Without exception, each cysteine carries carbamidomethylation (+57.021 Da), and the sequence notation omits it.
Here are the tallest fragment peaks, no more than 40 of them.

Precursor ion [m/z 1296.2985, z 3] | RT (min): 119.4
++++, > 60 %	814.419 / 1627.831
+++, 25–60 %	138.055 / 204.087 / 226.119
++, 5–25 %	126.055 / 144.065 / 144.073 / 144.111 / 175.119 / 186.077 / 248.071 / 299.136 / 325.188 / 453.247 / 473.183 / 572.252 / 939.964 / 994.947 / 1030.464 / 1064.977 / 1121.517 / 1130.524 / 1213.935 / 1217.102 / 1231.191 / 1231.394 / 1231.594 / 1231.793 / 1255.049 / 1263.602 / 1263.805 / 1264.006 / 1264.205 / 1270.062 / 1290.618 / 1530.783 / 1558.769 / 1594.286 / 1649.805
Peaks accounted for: y1 +R = 175.12 | y14 = 1530.78 | y15 +P = 1627.83 | y15 2+ = 814.42 | y28 2+ = 1558.77 | y29 2+ +A = 1594.29 | y33 3+ = 1213.94 | b2 +SC = 248.07 | b4 +PQ = 473.18 | b5 +V = 572.25 | b17 2+ = 994.95 | b18 2+ +A = 1030.46 | b20 2+ +SL = 1130.52 | y30-NH3 2+ = 1649.81 | b19-H2O 2+ = 1064.98 | b20-H2O 2+ = 1121.52 | precursor-NH3 3+ = 1290.62 | internal PQ = 226.12 | internal PQV = 325.19 | internal PQVQ = 453.25
First choice: SCPQVQAPEHSHHQLHDASLPPACEQVFGGISPLR, probability 90%
Monoisotopic mass: 3885.8428 Da
Matched intensity: 61%
Cleavages seen: 10 of 34
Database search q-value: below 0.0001

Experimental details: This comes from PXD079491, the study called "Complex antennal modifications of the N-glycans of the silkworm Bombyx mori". The sample originates from Bombyx mori. Proteolytic enzyme: trypsin. Spectra were acquired by HCD fragmentation; the instrument was Q Exactive HF.